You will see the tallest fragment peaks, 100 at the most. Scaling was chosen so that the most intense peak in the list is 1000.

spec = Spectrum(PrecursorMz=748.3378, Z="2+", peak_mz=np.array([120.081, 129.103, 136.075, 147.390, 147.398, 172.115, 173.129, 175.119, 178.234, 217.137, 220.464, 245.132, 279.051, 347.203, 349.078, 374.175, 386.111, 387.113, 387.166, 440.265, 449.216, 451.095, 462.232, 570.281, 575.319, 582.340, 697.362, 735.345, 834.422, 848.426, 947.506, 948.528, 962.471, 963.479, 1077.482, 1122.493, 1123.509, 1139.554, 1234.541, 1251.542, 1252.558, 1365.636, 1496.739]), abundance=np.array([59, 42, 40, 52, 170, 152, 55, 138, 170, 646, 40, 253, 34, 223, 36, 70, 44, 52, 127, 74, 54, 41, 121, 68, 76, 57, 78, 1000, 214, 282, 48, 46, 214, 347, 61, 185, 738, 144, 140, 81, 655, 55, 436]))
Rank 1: MLEC[+57.0215]NIC[+57.0215]LDTAR (99%)
Mods: carbamidomethylation on C4 and carbamidomethylation on C7
Precursor error: -1.2 ppm
Matched intensity: 43%
Bonds covered: 9 of 11
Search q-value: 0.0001
Neutral mass: 1494.661 Da
Residues whose order the peaks leave open: M1-L2, T10-A11
Annotated peaks: 175.119 is y1 +R; 347.203 is y3 +TA; 462.232 is y4 +D; 575.319 is y5 +L; 735.345 is y6 +C[+57.0215]; 848.426 is y7 +I; 962.471 is y8 +N; 1122.493 is y9 +C[+57.0215]; 1251.542 is y10 +E; 245.132 is b2 +ML; 374.175 is b3 +E; 217.137 is a2

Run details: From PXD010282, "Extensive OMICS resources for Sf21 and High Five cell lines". Species in the dataset: Spodoptera frugiperda and Trichoplusia ni. Experimental condition: strain: High Five; material: cells; extract: tryptic peptides, high pH reversed-phase prefractionated; method: MaxQuant Andromeda peak list, HCD FTMS. The peptides come from proteins digested with trypsin. Note that fragments of known charge are reported as if singly charged.